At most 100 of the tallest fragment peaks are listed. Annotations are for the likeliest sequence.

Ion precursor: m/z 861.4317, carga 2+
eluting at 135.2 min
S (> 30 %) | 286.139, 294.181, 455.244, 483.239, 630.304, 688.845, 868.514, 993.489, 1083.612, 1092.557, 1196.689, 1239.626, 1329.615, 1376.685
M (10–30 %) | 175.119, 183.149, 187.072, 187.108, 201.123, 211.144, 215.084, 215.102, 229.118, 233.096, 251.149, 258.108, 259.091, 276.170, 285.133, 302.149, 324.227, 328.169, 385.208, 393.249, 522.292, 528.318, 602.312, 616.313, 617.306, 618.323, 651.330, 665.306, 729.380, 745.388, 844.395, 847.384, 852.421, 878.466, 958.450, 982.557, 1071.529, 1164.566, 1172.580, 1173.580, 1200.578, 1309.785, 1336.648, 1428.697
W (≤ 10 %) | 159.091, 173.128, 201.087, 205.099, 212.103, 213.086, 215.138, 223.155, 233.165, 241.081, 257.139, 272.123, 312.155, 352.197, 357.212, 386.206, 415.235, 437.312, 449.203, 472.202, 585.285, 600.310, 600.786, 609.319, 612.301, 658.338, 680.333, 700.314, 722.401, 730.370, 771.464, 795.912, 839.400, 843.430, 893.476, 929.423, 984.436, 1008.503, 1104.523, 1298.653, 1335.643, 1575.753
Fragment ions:
y2 +FK	294.18
y3 +V	393.25
y4 +E	522.29
y5 +E	651.33
y7 +NL	878.47
y8 +D	993.49
y9 +V	1092.56
y10 +F	1239.63
y11 +H	1376.69
y11^2+	688.85
y12^2+ +L	745.39
y13^2+ +T	795.91
b2 +MT	233.10
b4 +LH	483.24
b5 +F	630.30
b6 +V	729.38
b7 +D	844.40
b8 +N	958.45
b9 +L	1071.53
b10 +E	1200.58
b10^2+	600.79
b11 +E	1329.62
b11^2+	665.31
b13 +VF	1575.75
y2-18	276.17
y11-17^2+	680.33
b2-18	215.08
b3-18	328.17
b5-18	612.30
a2	205.10
a4	455.24
a5	602.31
a10	1172.58
parent-18^2+	852.42
internal VD-28	187.11
internal EV-28	201.12
internal VD	215.10
internal TL	215.14
internal LH-28	223.16
internal EV	229.12
internal EE-18	241.08
internal LH	251.15
internal HF-28	257.14
internal EE	259.09
internal HF	285.13
internal TLH	352.20
internal DNLE	472.20
a10 13C	1173.58
Putative peptide: MTLHFVDNLEEVFK
Estimated confidence: 0.99
Alternatives: none in contention
Modifications: none | Formula: C79H120N18O23S | Calculated monoisotopic mass: 1720.8494 Da | Bond coverage: 13 of 13 | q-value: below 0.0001 | Organism: Aquifex aeolicus | Residues whose order the peaks leave open: none

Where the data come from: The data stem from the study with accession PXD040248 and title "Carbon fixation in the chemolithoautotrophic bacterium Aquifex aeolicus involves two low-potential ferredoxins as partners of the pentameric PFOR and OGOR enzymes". The sample comes from Aquifex aeolicus. Digest: trypsin. How were the spectra acquired? On Q Exactive, using HCD.